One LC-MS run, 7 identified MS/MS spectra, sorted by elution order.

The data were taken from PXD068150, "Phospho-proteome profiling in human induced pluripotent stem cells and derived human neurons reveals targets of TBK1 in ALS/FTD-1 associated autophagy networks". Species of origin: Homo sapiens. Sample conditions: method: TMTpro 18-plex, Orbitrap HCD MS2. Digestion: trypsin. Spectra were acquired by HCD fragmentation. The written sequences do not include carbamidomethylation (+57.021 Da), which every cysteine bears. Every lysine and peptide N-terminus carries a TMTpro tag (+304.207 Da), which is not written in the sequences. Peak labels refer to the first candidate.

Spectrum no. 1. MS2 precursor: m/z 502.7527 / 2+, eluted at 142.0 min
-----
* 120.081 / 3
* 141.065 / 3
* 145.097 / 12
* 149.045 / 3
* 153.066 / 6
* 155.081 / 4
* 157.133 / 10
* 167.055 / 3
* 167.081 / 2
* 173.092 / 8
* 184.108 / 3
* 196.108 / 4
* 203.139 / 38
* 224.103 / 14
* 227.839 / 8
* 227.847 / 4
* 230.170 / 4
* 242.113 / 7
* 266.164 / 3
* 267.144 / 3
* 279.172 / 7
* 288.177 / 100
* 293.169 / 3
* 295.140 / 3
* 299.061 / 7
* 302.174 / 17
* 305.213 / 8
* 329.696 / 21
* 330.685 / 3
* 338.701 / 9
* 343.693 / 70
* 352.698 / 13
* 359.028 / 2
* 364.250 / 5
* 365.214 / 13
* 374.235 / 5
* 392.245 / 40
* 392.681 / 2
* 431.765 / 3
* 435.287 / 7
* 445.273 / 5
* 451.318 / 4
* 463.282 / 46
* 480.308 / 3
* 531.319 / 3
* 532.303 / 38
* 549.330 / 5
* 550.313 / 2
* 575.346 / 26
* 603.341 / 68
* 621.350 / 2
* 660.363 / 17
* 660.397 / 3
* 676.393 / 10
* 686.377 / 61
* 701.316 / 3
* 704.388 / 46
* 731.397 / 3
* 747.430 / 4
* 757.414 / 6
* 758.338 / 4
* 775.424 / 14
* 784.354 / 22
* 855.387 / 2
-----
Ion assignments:
mz,ion
203.139,y2
392.245,b1
463.282,b2
701.316,b4
445.273,b2-H2O
532.303,b3-H3PO4
603.341,b4-H3PO4
704.388,b5-H3PO4
784.354,b5-H2O
775.424,b6-H3PO4
855.387,b6-H2O
364.250,a1
435.287,a2
305.213,intact tag
Ranked matches: {"SAS(ph)ATAL": 0.95, "SASAT(ph)AL": 0.05}
Modifications: phosphorylation on S3 | Elemental formula: C33[13C]7H71N8[15N]2O17P | Calculated mass: 1003.4912 Da | Precursor mass error: -0.3 ppm | Bonds covered: 4 of 6

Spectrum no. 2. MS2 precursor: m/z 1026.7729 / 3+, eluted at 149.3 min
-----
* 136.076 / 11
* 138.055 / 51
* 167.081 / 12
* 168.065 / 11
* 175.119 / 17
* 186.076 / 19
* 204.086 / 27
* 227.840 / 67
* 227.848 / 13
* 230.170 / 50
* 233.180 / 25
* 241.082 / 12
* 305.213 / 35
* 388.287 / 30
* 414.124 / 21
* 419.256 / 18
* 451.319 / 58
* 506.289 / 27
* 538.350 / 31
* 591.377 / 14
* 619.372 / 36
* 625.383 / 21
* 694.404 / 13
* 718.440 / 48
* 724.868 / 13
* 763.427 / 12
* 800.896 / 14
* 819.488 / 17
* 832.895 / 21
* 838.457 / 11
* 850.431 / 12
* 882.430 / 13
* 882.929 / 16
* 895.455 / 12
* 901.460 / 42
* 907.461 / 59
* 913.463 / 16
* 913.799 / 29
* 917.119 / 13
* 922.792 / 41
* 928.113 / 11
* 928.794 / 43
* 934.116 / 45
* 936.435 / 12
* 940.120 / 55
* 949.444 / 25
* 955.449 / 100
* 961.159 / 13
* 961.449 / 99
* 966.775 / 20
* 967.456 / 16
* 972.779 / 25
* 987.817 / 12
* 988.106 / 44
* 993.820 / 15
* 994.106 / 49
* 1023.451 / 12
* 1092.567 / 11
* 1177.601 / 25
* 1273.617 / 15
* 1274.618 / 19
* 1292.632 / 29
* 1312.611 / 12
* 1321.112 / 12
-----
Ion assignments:
mz,ion
451.319,y1
538.350,y2
625.383,y3
936.435,y6
419.256,b1
506.289,b2
619.372,b3
718.440,b4
819.488,b5
1177.601,b9
1292.632,b10
724.868,b11^2
694.404,y4-H3PO4
838.457,y6-H3PO4
1274.618,b10-H2O
832.895,b13-H3PO4^2
882.430,b14-H3PO4^2
591.377,a3
994.106,precursor-H3PO4^3
305.213,intact tag
882.929,b14-H3PO4^2 iso1
Ranked matches: {"NSLVTGGEDDRM(ox)S(ph)VNS(ph)GSS(ph)SSK": 0.85, "NSLVTGGEDDRM(ox)S(ph)VNS(ph)GS(ph)SSSK": 0.05}
Modifications: oxidation on M12, phosphorylation on S13, phosphorylation on S16 and phosphorylation on S19 | Elemental formula: C101[13C]14H197N30[15N]4O55P3S | Calculated mass: 3077.2948 Da | Precursor mass error: +0.7 ppm | Bonds covered: 12 of 21 | Protein's organism: Homo sapiens

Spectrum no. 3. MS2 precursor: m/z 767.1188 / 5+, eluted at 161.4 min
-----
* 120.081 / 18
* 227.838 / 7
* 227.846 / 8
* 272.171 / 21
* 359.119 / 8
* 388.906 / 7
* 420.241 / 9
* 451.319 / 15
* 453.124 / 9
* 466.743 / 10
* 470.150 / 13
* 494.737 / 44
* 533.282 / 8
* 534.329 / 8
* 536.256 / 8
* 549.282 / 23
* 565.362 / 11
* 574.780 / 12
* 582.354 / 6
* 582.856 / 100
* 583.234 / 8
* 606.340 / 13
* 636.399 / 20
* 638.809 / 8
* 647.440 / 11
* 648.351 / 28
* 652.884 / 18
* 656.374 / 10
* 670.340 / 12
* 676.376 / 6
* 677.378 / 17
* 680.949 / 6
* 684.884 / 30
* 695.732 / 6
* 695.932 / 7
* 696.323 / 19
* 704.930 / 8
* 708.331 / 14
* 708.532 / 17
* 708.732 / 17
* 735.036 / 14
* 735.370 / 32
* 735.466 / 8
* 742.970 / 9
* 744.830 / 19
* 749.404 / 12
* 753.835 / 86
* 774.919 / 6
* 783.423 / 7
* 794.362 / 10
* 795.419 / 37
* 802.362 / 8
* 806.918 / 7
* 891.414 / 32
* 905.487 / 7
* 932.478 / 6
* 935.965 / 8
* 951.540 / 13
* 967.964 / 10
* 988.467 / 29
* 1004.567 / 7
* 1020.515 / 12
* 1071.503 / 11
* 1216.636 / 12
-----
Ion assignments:
mz,ion
451.319,y1
647.440,y3
534.329,y6^2
582.856,y7^2
388.906,y7^3
656.374,y8^2
684.884,y9^2
749.404,y10^2
806.918,y11^2
420.241,b1
549.282,b2
648.351,b3
795.419,b4
932.478,b5
466.743,b5^2
574.780,b7^2
638.809,b8^2
696.323,b9^2
753.835,b10^2
802.362,b11^2
652.884,y9-CH4SO^2
676.376,y9-NH3^2
774.919,y11-CH4SO^2
744.830,b10-H2O^2
359.119,internal DQD
120.081,imm F
Ranked matches: {"DEVFHTDQDDPS(ph)S(ph)S(ph)DDEGM(ox)PYTRPVK": 0.95}
Modifications: phosphorylation on S12, phosphorylation on S13, phosphorylation on S14 and oxidation on M19 | Elemental formula: C140[13C]14H236N35[15N]4O66P3S | Calculated mass: 3830.5594 Da | Precursor mass error: -0.5 ppm | Bonds covered: 18 of 25 | Protein's organism: Homo sapiens

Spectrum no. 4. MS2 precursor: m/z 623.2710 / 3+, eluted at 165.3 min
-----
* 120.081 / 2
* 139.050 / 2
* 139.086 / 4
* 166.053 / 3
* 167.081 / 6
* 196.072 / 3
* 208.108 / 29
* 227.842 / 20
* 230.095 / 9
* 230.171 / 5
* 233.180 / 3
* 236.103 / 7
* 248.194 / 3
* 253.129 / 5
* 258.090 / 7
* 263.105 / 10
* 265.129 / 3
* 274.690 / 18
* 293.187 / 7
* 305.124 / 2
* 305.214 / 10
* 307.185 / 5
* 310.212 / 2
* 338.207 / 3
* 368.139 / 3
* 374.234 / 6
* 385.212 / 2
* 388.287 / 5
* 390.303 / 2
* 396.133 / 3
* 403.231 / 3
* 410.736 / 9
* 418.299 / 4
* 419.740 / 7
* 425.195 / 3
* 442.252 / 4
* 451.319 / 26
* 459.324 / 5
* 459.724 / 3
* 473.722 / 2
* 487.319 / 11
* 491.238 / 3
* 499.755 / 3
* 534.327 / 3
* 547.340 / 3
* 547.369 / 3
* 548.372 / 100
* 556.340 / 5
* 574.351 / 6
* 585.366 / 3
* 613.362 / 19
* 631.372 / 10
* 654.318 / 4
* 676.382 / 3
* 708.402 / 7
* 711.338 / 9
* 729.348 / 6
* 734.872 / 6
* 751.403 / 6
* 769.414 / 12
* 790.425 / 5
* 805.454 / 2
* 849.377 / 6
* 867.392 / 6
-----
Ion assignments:
mz,ion
451.319,y1
548.372,y2
274.690,y2^2
708.402,y3
805.454,y4
403.231,y4^2
729.348,b4
487.319,b2-H3PO4
574.351,b3-H3PO4
654.318,b3-H2O
631.372,b4-H3PO4
711.338,b4-H2O
230.095,internal PC-CO
258.090,internal PC
305.214,intact tag
Ranked matches: {"S(ph)LSGS(ph)S(ph)PCPK": 0.98}
Modifications: phosphorylation on S1, phosphorylation on S5 and phosphorylation on S6 | Elemental formula: C57[13C]14H123N14[15N]4O31P3S | Calculated mass: 1866.7886 Da | Precursor mass error: +1.4 ppm | Bonds covered: 5 of 9 | Protein's organism: Homo sapiens

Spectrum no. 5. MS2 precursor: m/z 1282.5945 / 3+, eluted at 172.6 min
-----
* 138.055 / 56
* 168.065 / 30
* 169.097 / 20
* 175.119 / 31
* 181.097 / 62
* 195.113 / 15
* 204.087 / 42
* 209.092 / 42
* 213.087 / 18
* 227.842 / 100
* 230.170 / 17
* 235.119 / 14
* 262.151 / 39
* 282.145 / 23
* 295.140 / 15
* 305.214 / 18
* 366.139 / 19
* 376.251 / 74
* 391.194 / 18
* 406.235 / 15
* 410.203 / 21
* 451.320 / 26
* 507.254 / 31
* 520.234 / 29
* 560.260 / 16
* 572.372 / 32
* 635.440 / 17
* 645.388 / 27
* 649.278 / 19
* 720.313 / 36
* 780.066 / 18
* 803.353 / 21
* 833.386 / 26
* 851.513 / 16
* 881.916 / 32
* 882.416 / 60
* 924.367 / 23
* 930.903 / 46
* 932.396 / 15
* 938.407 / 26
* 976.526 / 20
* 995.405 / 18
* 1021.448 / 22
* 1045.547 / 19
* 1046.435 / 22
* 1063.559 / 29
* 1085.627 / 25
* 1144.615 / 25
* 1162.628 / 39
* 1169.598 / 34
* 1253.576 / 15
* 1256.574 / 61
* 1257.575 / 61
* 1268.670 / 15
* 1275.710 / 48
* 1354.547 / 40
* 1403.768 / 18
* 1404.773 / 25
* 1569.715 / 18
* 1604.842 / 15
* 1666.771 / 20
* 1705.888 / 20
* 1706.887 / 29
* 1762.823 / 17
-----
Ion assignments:
mz,ion
175.119,y1
262.151,y2
391.194,y3
520.234,y4
649.278,y5
720.313,y6
1354.547,y11
930.903,y16^2
376.251,b1
572.372,b3
976.526,b7
1063.559,b8
1162.628,b9
1275.710,b10
1403.768,b11
1604.842,b13
1705.888,b14
803.353,y7-H3PO4
932.396,y8-H3PO4
1046.435,y9-H3PO4
1256.574,y11-H3PO4
833.386,y15-H3PO4^2
1762.823,y16-H3PO4
881.916,y16-H3PO4^2
1045.547,b8-H2O
1144.615,b9-H2O
195.113,internal PP
282.145,internal PPS
410.203,internal PPSQ
507.254,internal PPPSQ
305.214,intact tag
882.416,y16-H3PO4^2 iso1
1257.575,y11-H3PO4 iso1
1404.773,b11 iso1
1706.887,b14 iso1
Ranked matches: {"APVSSTESVIQSNTPT(ph)PPPSQPLNET(ph)AEEESR picked at isotope +2": 0.95}
Modifications: phosphorylation on T16 and phosphorylation on T26 | Elemental formula: C149[13C]7H254N40[15N]2O66P2 | Calculated mass: 3842.7461 Da | Bonds covered: 17 of 31 | Protein's organism: Homo sapiens

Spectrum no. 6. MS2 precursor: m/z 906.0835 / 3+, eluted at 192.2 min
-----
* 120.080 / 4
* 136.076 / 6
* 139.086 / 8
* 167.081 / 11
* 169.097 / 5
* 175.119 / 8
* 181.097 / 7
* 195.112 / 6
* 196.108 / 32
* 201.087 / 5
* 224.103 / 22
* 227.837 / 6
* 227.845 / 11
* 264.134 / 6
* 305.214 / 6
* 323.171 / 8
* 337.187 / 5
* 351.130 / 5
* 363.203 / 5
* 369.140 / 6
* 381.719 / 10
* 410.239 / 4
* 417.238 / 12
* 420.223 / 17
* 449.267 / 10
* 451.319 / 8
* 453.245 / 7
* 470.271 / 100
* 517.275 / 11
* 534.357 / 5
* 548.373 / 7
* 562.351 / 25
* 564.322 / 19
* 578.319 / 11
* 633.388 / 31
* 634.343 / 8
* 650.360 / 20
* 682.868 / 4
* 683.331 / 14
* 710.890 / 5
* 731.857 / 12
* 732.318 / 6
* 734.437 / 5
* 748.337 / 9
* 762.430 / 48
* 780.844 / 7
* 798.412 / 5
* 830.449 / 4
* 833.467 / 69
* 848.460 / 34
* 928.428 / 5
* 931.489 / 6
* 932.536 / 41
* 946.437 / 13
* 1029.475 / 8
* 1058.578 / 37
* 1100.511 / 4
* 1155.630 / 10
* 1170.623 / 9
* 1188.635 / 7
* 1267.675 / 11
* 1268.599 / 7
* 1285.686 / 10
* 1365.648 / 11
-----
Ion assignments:
mz,ion
175.119,y1
470.271,y4
748.337,y6
946.437,y8
732.318,y13^2
780.844,y14^2
449.267,b2
562.351,b3
633.388,b4
762.430,b5
833.467,b6
932.536,b7
453.245,y4-NH3
650.360,y6-H3PO4
848.460,y8-H3PO4
928.428,y8-H2O
1029.475,y9-H3PO4
1100.511,y10-H3PO4
1268.599,y12-H3PO4
1365.648,y13-H3PO4
683.331,y13-H3PO4^2
731.857,y14-H3PO4^2
1058.578,b9-H3PO4
1155.630,b10-H3PO4
534.357,a3
734.437,a5
169.097,internal PA
195.112,internal PP
201.087,internal AE
337.187,internal PPAA
363.203,internal PPPA
305.214,intact tag
Ranked matches: {"GSLAEAVGS(ph)PPPAAT(ph)PTPT(ph)PPTR": 0.98}
Modifications: phosphorylation on S9, phosphorylation on T15 and phosphorylation on T19 | Elemental formula: C103[13C]7H182N27[15N]2O44P3 | Calculated mass: 2715.2284 Da | Precursor mass error: +0.1 ppm | Bonds covered: 12 of 22 | Protein's organism: Homo sapiens

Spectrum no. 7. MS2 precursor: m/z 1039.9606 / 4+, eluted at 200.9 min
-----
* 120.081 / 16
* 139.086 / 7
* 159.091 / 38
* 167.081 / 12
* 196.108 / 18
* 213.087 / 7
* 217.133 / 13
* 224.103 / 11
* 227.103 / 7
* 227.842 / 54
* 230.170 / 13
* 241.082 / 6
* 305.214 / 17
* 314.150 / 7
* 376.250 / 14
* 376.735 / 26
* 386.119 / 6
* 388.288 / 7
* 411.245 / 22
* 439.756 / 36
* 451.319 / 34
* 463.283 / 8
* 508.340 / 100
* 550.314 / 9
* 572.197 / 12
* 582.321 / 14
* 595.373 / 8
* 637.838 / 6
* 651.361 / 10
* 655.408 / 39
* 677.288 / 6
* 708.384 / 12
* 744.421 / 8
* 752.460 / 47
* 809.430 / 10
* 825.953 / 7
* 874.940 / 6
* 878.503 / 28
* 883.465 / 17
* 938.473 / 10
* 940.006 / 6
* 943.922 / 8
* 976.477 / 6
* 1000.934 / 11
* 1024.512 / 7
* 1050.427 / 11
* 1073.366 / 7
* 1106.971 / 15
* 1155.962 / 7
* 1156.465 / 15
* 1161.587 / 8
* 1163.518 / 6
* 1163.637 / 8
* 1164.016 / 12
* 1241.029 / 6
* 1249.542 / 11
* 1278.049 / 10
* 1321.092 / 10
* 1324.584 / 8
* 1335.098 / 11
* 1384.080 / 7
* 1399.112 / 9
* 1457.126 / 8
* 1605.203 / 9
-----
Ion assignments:
mz,ion
451.319,y1
508.340,y2
655.408,y3
752.460,y4
376.735,y4^2
976.477,y6
376.250,b1
463.283,b2
550.314,b3
651.361,b4
708.384,b5
809.430,b6
938.473,b7
1155.962,b18^2
411.245,y5-H3PO4^2
878.503,y6-H3PO4
439.756,y6-H3PO4^2
1163.637,y9-H3PO4
582.321,y9-H3PO4^2
1324.584,b11-H3PO4
1000.934,b16-H3PO4^2
1106.971,b18-H3PO4^2
1163.518,b19-H3PO4^2
1249.542,b21-H3PO4^2
1278.049,b22-H3PO4^2
1399.112,b24-H3PO4^2
213.087,internal DP
120.081,imm F
305.214,intact tag
1156.465,b18^2 iso1
1164.016,b19-H3PO4^2 iso1
Ranked matches: {"ASSTGTES(ph)SDDFEERDPDLGDGLEN(deam)GLGS(ph)PFGK picked at isotope +1": 0.85}
Modifications: phosphorylation on S8, deamidation on N25 and phosphorylation on S29 | Elemental formula: C156[13C]14H263N39[15N]4O73P2 | Calculated mass: 4154.8016 Da | Bonds covered: 13 of 32 | Protein's organism: Homo sapiens